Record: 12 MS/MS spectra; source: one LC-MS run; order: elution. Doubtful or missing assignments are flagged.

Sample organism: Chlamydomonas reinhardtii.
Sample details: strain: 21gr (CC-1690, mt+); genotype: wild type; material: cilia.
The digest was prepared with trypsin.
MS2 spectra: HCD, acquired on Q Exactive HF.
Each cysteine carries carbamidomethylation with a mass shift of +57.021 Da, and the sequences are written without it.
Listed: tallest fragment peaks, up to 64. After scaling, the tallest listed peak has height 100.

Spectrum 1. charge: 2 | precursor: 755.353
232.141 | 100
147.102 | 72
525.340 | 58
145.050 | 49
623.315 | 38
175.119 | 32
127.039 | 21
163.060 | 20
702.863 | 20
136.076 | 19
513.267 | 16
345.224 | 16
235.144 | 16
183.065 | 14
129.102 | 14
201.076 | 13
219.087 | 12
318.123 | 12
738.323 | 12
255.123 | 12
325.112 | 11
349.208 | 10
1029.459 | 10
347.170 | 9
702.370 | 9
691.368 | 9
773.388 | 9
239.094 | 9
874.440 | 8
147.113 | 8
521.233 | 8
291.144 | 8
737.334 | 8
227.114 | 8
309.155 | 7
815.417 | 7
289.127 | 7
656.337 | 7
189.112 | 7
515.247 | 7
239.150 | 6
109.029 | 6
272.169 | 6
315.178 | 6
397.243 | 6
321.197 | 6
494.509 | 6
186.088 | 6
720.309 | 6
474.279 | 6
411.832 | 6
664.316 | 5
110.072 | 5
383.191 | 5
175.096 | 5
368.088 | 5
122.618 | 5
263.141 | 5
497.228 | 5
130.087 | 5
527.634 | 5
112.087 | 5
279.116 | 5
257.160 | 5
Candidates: no confident match

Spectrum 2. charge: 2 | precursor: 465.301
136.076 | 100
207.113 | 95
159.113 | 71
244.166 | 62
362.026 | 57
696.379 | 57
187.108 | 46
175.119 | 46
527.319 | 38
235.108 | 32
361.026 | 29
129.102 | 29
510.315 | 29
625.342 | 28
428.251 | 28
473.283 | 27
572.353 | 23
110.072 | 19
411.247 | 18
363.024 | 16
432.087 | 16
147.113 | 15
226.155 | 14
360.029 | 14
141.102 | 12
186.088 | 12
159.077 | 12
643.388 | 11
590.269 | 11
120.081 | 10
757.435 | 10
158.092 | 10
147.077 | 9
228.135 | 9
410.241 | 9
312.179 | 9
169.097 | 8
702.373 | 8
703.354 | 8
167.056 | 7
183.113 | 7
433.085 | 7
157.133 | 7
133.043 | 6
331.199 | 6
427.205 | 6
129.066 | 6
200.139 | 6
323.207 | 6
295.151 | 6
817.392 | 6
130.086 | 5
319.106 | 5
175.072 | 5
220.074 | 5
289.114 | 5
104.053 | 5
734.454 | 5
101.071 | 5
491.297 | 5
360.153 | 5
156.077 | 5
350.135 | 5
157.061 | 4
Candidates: none found
Part of the spectrum fits: SSNAVANLR/2 at m/z 466.25, with 175.072 b2, 175.119 y1, 289.114 b3, 360.153 b4, 473.283 y4, 572.353 y5, 643.388 y6, 757.435 y7

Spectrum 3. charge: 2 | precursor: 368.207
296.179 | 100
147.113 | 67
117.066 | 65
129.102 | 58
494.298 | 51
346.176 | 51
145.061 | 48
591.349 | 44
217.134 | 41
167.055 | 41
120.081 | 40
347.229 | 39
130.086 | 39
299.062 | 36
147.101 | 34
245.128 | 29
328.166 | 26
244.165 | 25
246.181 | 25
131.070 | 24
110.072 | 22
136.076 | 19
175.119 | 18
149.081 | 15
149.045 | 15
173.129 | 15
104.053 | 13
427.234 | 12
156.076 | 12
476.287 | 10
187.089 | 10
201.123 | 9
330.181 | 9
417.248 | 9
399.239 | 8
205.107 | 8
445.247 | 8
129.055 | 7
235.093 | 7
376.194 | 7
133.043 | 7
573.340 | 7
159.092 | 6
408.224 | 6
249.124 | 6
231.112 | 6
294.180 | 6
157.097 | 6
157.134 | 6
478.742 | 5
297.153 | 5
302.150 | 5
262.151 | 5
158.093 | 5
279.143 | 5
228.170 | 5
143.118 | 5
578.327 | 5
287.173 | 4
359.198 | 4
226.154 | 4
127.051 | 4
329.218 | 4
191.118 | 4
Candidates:
* GSPFTVK: 90%
Bonds covered: 5 of 6
What each peak is: 147.113 y1, 246.181 y2, 347.229 y3, 494.298 y4, 591.349 y5, 296.179 y5 2+, 145.061 b2, 129.102 y1-H2O, 130.086 y1-NH3, 228.170 y2-H2O, 329.218 y3-H2O, 476.287 y4-H2O, 573.340 y5-H2O, 287.173 y5-H2O 2+, 127.051 b2-H2O, 117.066 a2, 359.198 precursor-H2O 2+, 173.129 internal-TV-CO, 201.123 internal-TV, 217.134 internal-PF-CO, 231.112 internal-FT-H2O, 245.128 internal-PF, 249.124 internal-FT, 328.166 internal-PFT-H2O, 346.176 internal-PFT, 445.247 internal-PFTV, 120.081 imm. F

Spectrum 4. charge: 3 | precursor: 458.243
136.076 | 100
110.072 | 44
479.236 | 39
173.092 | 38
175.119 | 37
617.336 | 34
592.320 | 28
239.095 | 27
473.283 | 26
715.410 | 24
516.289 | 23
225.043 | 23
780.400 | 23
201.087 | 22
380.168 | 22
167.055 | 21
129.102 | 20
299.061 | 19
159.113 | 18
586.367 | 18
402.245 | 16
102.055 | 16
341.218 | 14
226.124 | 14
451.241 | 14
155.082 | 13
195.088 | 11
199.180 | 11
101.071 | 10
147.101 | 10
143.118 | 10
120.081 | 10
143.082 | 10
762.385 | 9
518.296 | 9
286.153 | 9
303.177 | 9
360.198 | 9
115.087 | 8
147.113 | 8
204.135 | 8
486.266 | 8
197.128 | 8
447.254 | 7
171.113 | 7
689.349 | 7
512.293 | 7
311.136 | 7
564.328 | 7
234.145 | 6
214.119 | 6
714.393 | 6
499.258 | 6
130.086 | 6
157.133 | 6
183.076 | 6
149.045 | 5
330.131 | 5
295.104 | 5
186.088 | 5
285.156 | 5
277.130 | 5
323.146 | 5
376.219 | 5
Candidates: no reliable match

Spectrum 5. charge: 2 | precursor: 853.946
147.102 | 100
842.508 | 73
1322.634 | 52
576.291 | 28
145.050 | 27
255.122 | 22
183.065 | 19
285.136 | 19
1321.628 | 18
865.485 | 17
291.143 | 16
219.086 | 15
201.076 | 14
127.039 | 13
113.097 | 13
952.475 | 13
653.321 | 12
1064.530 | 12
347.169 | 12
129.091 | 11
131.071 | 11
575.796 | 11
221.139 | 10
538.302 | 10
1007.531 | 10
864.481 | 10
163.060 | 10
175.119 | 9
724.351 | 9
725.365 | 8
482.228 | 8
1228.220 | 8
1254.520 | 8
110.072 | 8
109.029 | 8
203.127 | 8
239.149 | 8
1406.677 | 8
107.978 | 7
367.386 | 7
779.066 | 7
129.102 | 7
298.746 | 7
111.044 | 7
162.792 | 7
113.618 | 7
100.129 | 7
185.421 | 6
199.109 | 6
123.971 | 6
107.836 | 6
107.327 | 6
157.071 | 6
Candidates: no reliable match

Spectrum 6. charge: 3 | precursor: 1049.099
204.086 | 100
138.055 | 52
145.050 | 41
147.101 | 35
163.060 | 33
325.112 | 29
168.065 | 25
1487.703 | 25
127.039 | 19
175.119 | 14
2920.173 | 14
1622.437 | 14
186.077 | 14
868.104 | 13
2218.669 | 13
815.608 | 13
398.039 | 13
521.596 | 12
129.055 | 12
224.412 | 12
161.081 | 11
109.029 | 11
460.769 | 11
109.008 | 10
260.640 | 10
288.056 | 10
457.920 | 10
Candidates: none found

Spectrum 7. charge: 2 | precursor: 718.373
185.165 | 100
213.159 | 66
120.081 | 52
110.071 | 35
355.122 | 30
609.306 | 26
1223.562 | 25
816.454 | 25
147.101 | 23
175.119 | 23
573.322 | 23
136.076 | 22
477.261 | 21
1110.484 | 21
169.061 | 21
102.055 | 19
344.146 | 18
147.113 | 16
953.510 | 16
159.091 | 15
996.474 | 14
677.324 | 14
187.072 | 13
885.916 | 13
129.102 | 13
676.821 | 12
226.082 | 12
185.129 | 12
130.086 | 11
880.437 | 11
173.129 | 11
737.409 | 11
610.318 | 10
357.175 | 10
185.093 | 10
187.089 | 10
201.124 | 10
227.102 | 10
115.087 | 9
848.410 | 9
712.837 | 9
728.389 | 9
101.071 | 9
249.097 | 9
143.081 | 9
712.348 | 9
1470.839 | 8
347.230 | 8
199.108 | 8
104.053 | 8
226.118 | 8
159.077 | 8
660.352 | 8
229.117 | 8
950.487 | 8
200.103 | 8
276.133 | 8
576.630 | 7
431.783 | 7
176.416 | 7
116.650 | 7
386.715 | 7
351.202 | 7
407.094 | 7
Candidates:
* LVLDDYGSPELSK: 95%
Bonds covered: 7 of 12
Protein: FAM194 C-terminal domain-containing protein (CHLRE_07g322550v5, A0A2K3DJ50)
What each peak is: 147.113 y1, 347.230 y3, 573.322 y5, 660.352 y6, 880.437 y8, 1110.484 y10, 1223.562 y11, 213.159 b2, 129.102 y1-H2O, 130.086 y1-NH3, 185.165 a2, 344.146 internal-LDD, 102.055 imm. E, 136.076 imm. Y

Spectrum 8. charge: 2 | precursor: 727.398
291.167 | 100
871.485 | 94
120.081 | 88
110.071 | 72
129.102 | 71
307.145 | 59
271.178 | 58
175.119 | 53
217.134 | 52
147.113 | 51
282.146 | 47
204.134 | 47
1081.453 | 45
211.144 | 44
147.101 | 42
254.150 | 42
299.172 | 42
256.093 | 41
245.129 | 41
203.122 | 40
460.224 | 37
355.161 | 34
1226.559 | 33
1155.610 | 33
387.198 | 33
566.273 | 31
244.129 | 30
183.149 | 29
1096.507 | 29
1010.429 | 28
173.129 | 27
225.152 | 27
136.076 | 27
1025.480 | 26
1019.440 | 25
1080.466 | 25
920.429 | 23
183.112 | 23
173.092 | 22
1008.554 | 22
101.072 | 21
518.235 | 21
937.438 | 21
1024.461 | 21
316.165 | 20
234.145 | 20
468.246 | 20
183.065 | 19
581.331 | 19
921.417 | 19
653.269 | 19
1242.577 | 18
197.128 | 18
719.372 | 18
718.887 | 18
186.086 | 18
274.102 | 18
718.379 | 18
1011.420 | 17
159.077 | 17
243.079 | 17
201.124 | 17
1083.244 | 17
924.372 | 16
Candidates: no peptide assigned

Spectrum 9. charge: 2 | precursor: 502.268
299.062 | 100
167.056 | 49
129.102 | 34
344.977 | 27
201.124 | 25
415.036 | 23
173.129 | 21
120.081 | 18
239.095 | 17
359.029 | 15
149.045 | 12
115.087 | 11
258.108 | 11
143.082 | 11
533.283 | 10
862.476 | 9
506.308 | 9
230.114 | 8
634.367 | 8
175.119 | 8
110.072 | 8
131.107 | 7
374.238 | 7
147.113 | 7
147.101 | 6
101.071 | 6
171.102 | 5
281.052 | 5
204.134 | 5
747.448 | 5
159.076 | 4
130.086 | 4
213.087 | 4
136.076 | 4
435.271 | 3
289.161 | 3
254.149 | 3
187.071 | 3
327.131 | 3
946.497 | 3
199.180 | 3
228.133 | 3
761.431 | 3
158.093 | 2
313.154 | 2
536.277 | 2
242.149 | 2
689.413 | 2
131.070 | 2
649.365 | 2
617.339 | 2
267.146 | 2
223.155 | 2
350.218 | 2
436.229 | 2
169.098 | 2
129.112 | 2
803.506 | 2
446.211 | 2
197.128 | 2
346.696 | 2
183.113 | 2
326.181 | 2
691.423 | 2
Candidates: unknown

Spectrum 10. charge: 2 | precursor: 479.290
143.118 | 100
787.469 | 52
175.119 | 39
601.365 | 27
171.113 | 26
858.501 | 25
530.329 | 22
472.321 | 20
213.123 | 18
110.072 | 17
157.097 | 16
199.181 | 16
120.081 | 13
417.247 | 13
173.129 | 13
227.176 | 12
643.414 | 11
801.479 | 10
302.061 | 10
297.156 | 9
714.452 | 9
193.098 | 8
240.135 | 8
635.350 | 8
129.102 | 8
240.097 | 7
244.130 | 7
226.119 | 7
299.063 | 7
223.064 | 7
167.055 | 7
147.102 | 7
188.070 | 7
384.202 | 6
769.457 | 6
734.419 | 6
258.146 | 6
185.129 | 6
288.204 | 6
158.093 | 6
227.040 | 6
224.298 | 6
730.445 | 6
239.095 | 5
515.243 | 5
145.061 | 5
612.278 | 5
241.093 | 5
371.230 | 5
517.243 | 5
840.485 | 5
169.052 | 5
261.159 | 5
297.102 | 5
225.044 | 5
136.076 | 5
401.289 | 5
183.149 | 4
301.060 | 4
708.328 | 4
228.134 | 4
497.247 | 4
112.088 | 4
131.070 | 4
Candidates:
* VAGRRTAAR: 35%
What each peak is: 175.119 y1, 730.445 y6, 787.469 y7, 858.501 y8, 171.113 b2, 228.134 b3, 158.093 y1-NH3, 769.457 y7-H2O, 840.485 y8-H2O, 143.118 a2, 226.119 internal-TAA-H2O, 244.130 internal-TAA, 112.088 imm. R-NH3

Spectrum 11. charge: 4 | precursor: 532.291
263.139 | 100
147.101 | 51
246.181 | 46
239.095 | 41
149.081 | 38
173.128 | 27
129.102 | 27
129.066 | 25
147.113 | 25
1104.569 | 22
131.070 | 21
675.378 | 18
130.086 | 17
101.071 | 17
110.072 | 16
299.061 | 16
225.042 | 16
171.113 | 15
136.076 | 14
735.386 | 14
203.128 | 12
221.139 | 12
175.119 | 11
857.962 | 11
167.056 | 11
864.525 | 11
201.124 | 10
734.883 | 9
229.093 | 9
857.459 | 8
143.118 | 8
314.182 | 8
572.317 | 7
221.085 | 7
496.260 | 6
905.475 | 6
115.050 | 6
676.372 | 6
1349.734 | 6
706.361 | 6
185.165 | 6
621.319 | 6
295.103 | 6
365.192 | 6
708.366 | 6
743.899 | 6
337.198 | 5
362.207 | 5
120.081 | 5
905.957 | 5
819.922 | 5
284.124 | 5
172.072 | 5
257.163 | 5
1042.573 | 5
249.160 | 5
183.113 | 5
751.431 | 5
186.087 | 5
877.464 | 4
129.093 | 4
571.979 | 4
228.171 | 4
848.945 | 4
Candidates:
* AGGGGLGGIHPLERPDIPADVK: 90%
Bonds covered: 7 of 21
What each peak is: 147.113 y1, 246.181 y2, 1349.734 y12, 675.378 y12 2+, 743.899 y13 2+, 857.459 y16 2+, 571.979 y16 3+, 129.066 b2, 186.087 b3, 129.102 y1-H2O, 130.086 y1-NH3, 228.171 y2-H2O, 735.386 y13-NH3 2+, 848.945 y16-NH3 2+, 676.372 b15-H2O 2+, 101.071 a2, 172.072 internal-GGG, 229.093 internal-GGGG, 284.124 internal-PAD, 365.192 internal-GGIH, 708.366 internal-PLERPD, 110.072 imm. H, 572.317 y16 3+ iso1, 857.962 y16 2+ iso1

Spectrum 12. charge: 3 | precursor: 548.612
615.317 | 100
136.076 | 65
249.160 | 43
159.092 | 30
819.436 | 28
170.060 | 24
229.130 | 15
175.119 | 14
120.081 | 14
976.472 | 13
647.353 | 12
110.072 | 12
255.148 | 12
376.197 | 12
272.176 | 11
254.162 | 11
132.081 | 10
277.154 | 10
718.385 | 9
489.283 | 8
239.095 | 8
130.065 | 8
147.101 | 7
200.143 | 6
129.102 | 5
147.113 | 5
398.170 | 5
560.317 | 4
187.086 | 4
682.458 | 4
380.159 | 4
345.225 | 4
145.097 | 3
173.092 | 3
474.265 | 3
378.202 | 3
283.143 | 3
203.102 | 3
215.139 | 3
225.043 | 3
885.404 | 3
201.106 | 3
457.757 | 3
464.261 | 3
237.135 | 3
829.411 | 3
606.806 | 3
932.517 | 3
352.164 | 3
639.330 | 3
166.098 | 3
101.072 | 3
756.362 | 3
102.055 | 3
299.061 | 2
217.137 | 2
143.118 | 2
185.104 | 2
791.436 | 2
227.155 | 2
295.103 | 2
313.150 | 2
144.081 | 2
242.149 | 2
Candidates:
* WLDPRPEFEEVAR: 90%
Bonds covered: 5 of 12
Protein: TIR domain-containing protein (CHLRE_06g278186v5, A0A2K3DP27)
What each peak is: 175.119 y1, 345.225 y3, 474.265 y4, 976.472 y8, 615.317 y10 2+, 229.130 y2-NH3, 606.806 y10-NH3 2+, 272.176 a2, 102.055 imm. E, 120.081 imm. F, 159.092 imm. W